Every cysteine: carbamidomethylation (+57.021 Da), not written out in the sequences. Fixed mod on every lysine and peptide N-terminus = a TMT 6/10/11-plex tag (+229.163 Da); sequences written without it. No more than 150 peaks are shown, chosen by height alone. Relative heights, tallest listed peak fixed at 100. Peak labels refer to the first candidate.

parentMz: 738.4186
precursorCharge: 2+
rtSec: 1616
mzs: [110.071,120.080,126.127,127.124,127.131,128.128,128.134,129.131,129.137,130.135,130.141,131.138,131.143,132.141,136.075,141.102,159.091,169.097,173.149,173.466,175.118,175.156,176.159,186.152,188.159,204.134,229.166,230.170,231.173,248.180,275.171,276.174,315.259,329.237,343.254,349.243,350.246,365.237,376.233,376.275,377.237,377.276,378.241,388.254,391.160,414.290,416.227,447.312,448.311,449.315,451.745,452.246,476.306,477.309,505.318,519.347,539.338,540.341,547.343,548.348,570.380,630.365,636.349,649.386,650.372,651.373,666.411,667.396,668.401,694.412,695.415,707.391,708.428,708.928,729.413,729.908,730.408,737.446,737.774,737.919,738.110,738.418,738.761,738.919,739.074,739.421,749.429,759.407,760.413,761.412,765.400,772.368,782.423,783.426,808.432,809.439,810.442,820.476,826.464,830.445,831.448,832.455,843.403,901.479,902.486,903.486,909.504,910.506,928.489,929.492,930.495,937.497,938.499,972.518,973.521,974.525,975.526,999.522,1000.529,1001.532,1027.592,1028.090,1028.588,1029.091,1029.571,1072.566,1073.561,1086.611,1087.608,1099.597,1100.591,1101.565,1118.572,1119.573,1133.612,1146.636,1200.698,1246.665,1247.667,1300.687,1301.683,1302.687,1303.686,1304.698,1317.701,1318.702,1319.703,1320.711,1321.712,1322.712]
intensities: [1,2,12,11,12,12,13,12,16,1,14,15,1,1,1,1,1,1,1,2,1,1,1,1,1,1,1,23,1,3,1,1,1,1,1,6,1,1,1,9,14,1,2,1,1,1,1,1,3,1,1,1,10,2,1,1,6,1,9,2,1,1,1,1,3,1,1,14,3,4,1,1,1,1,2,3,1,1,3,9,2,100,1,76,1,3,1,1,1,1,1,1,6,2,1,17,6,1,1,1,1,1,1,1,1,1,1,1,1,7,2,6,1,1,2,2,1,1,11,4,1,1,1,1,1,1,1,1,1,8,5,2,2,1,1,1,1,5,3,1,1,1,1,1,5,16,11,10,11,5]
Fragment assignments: parent 2+ at 738.418 | parent 2+ isotope at 738.919 | cleaved tag at 230.170 | b5 at 809.439 | tag reporter at 129.137 | tag reporter at 131.138 | tag reporter at 130.141 | y3 at 667.396 | b1 at 377.237 | tag reporter at 128.134 | tag reporter at 127.131 | tag reporter at 129.131 | tag reporter at 128.128 | tag reporter at 126.127 | y6 at 1000.529 | tag reporter at 127.124 | b2 at 476.306 | y1 at 376.275 | b3 at 547.343 | y7 at 1099.597 | y5 at 929.492 | y4 at 782.423 | b5 isotope at 810.442 | a1 at 349.243 | b6 at 937.497 | y2 at 539.338 | y7 isotope at 1100.591 | y6 isotope at 1001.532 | b4 at 694.412 | parent 2+ 2nd isotope at 739.421 | y3 isotope at 668.401 | a2 at 448.311 | parent-NH3 2+ at 729.908 | y3-NH3 at 650.372 | y5 isotope at 930.495 | parent-H2O 2+ at 729.413 | b1 isotope at 378.241 | b3 isotope at 548.348 | b2 isotope at 477.309 | y4 isotope at 783.426 | immonium F at 120.080 | b6 isotope at 938.499 | cleaved tag isotope at 231.173 | parent-NH3 2+ isotope at 730.408 | a6 at 909.504 | immonium Y at 136.075 | y2 isotope at 540.341 | tag reporter at 130.135 | y1 isotope at 377.276 | a3 at 519.347 | y3-H2O at 649.386 | b4 isotope at 695.415 | y4-NH3 at 765.400 | tag reporter isotope at 132.141 | a6 isotope at 910.506 | a2 isotope at 449.315 | a1 isotope at 350.246 | y3-NH3 isotope at 651.373 | tag reporter at 131.143 | internal FDQ at 391.160
Proposed peptide: FVAFDQYK
P(correct): 0.99
Modifications: only the fixed ones
Elemental formula: C66[13C]8H108N12[15N]2O17
Precursor error: +0.0 ppm
Bonds covered: 7 of 7
From protein: Putative transport protein (CTHT_0049650, G0SBB7)
Protein positions: 84-91
Species: Chaetomium thermophilum
Order not shown by the fragments: none

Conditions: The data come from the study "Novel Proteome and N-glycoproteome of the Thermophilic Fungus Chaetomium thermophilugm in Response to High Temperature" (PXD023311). The sample analysed here came from Thermochaetoides thermophila. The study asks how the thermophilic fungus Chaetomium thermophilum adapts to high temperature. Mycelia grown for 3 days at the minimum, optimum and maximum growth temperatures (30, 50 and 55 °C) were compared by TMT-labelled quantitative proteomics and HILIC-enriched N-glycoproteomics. Mycelium ground in liquid nitrogen, phenol extraction, trypsin digestion, TMT-10plex labelling, high-pH reversed-phase fractionation; HILIC glycopeptide enrichment with PNGase F deglycosylation; nanoLC-MS/MS data-dependent acquisition on Orbitrap. Recorded for this sample: strain: CGMCC 3.17990; material: mycelium; medium: CCM medium; time: 3 days growth; temperature: 30, 50 and 55 °C mixed in one TMT set; fraction: 16. Protein cleavage by trypsin. Instrument used: Q Exactive Plus. Fragmentation used: HCD.